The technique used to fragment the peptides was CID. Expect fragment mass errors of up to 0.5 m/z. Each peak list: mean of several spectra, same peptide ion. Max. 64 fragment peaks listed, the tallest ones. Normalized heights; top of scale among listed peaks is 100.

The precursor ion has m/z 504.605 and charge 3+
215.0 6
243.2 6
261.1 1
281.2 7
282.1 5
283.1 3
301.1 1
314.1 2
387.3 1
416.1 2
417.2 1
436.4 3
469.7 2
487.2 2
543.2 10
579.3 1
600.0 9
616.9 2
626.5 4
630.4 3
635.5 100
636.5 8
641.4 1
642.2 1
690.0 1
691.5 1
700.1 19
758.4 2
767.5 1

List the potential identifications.
IEALTLIQSC(+57.02)AHR (99%)

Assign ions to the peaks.
mz,ion
635.5,y_11^2
700.1,y_12^2
543.2,y_4
600.0,y_10^2
243.2,b_2
626.5,y_11-18^2
436.4,y_7^2
630.4,y_5
758.4,y_6